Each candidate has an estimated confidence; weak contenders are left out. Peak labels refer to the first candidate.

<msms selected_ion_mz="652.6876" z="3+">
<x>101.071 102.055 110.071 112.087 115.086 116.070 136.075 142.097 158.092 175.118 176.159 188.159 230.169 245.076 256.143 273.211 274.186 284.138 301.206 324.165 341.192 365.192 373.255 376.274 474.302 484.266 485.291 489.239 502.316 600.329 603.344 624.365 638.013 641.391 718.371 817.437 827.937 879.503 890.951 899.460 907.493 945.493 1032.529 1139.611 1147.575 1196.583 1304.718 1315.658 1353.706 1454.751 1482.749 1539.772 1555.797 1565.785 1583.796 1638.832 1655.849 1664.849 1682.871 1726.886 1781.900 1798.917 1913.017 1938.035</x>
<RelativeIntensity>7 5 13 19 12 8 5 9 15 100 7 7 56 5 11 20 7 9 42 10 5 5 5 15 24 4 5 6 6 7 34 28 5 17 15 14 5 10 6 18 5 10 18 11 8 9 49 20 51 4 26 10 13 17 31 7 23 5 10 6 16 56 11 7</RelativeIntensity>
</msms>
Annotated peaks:
175.118 y1 +R
274.186 y2 +V
373.255 y3 +V
474.302 y4 +T
603.344 y5 +E
718.371 y6 +D
817.437 y7 +V
945.493 y8 +Q
1032.529 y9 +S
1315.658 y11 +PW
1655.849 y14 +PSR
301.206 b1 +[TMT6plex]-A
485.291 b3 +PS
641.391 b4 +R
1139.611 b8
1353.706 b10 +VD
1482.749 b11 +E
1583.796 b12 +T
1682.871 b13 +V
158.092 y1-NH3
624.365 b4-NH3
907.493 b6-NH3
1565.785 b12-H2O
1664.849 b13-H2O
273.211 a1
1454.751 a11
1555.797 a12
245.076 int DE
256.143 int PW-CO
284.138 int PW
341.192 int PSR
101.071 Q immonium
102.055 E immonium
112.087 R-NH3 immonium
230.169 intact tag
Plausible peptides: {"[TMT6plex]-APSRPWSQVDETVVR": "very high"}
Formula: C83[13C]4H139N24[15N]O26
Monoisotopic mass: 1955.0428 Da
Mass error: -0.9 ppm
Bond coverage: 12 of 14
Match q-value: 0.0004
Residues whose order the peaks leave open: P2-S3, P5-W6

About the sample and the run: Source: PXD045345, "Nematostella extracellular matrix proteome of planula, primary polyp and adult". The sample was prepared from Nematostella vectensis. Sample conditions: material: decellularized mesoglea (extracellular matrix). Enzyme: trypsin. Tandem mass spectra were obtained on Q Exactive.